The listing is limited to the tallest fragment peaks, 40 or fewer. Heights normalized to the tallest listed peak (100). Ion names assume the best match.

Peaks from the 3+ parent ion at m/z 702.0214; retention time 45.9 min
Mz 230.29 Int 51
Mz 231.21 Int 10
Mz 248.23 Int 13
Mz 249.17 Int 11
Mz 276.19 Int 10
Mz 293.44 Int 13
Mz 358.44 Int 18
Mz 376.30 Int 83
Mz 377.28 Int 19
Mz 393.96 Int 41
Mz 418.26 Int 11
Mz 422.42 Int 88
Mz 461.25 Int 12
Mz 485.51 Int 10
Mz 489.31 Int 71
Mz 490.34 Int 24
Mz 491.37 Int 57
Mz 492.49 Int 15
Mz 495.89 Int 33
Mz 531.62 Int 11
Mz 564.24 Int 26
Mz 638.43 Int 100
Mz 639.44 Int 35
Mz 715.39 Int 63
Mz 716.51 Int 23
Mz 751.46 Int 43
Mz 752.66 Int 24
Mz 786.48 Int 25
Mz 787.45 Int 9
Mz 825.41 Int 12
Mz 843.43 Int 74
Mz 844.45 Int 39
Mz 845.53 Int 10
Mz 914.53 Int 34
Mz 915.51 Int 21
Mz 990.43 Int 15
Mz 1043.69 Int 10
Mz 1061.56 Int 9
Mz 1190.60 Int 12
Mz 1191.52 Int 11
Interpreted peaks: 376.30 [y1 +K(+229.16)] | 491.37 [y2 +D] | 638.43 [y3 +F] | 751.46 [y4 +L] | 914.53 [y5 +Y] | 1043.69 [y6 +E] | 418.26 [b2 +(+229.16)-MG] | 489.31 [b3 +A] | 715.39 [b5 +PE] | 786.48 [b6 +A] | 393.96 [b6++] | 843.43 [b7 +G] | 422.42 [b7++] | 990.43 [b8 +M(+15.99)] | 495.89 [b8++] | 1061.56 [b9 +A] | 531.62 [b9++] | 1190.60 [b10 +E] | 825.41 [b7-H2O] | 461.25 [a3] | 377.28 [y1 M+1] | 490.34 [b3 M+1] | 492.49 [y2 M+1] | 639.44 [y3 M+1] | 716.51 [b5 M+1] | 787.45 [b6 M+1] | 844.45 [b7 M+1] | 915.51 [y5 M+1] | 1191.52 [b10 M+1]
Possible sequences:
  (+229.16)-MGAPEAGM(+15.99)AEYLFDK(+229.16) (prob. 0.99)
Modifications: a TMT 6/10/11-plex tag on the N-terminus, oxidation on M8 and a TMT 6/10/11-plex tag on K15
Molecular formula: C88[13C]8H148N18[15N]2O28S2
Calculated mass: 2103.0422 Da
Error: +0.1 ppm
Explained intensity: 84%
Backbone bonds with an ion: 12 of 14
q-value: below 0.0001
Protein's organism: Mus musculus
Neutral mass: 2103.042 Da
Order not shown by the fragments: M1-G2, P4-E5

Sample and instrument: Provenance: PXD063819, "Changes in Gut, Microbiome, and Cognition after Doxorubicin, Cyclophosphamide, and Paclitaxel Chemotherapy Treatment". The sample derives from Mus musculus. The peptides come from proteins digested with trypsin. Mass spectrometer: Orbitrap Eclipse. Fragment masses are of low resolution, good to about 0.5 m/z.